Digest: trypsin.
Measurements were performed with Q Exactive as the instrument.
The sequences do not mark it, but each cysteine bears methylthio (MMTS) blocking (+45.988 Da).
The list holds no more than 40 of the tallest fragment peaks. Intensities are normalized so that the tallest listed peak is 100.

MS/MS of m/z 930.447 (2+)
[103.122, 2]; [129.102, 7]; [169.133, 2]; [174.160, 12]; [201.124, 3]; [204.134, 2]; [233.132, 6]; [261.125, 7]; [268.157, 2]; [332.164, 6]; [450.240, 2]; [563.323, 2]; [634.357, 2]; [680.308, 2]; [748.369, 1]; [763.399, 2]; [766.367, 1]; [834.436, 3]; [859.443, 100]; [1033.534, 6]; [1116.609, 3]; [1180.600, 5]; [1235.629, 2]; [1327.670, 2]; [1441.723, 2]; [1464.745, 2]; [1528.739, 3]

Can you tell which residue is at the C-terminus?
K, that is, lysine.

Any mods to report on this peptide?
Yes (oxidation on M1 and oxidation on M14).

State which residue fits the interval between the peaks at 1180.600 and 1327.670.
The gap amounts to 147.070; the matching residue is phenylalanine (F) at residue mass 147.068.

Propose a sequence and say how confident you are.
M[Oxidation]LASNFFAQAEALM[Oxidation]VGK
Conf.: 0.90

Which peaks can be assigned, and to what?
129.102 = y1-H2O | 204.134 = y2 | 233.132 = a2 | 261.125 = b2 | 332.164 = b3 | 450.240 = y4 | 563.323 = y5 | 634.357 = y6 | 680.308 = b6 | 763.399 = y7 | 834.436 = y8 | 1033.534 = y10 | 1116.609 = y11-CH4SO | 1180.600 = y11 | 1327.670 = y12 | 1441.723 = y13 | 1464.745 = y14-CH4SO | 1528.739 = y14

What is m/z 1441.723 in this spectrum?
That peak, m/z 1441.723, is y13: the last 13 residues (NFFAQAEALMVGK), charge 1+.